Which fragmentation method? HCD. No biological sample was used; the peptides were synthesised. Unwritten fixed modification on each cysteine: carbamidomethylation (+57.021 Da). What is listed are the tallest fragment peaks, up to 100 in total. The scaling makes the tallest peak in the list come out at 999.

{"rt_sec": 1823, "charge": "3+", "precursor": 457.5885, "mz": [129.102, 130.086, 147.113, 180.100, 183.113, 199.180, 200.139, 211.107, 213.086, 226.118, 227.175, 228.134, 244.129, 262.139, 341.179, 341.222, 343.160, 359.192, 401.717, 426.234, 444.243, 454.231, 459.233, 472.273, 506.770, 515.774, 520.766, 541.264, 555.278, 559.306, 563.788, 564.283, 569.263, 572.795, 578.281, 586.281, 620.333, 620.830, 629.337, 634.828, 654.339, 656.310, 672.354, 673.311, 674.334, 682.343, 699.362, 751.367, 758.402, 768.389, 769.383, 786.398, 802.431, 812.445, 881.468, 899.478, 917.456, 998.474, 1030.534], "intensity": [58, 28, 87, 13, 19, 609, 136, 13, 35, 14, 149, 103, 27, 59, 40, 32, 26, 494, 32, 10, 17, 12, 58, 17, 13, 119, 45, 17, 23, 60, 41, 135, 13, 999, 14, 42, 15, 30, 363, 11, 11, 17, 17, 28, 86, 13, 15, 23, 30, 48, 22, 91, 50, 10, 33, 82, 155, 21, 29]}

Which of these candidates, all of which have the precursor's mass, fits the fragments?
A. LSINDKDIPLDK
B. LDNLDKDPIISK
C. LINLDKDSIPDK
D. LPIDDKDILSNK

C, sequence LINLDKDSIPDK.

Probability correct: 0.99
Fragment ions: y1 +K = 147.11 | y2 +D = 262.14 | y3 +P = 359.19 | y3++ = 180.10 | y4 +I = 472.27 | y5 +S = 559.31 | y6 +D = 674.33 | y7 +K = 802.43 | y7++ = 401.72 | y8 +D = 917.46 | y8++ = 459.23 | y9 +L = 1030.53 | y9++ = 515.77 | y10++ +N = 572.80 | y11++ +I = 629.34 | b2 +LI = 227.18 | b3 +N = 341.22 | b7 = 812.45 | b8 +S = 899.48 | y1-H2O = 129.10 | y1-NH3 = 130.09 | y2-H2O = 244.13 | y3-H2O = 341.18 | y9-H2O++ = 506.77 | y10-H2O++ = 563.79 | y10-NH3++ = 564.28 | y11-H2O++ = 620.33 | y11-NH3++ = 620.83 | b8-H2O = 881.47 | a2 = 199.18 | internal IN-CO = 200.14 | internal PD = 213.09 | internal IN = 228.13 | internal NLD = 343.16 | internal KDSI = 444.24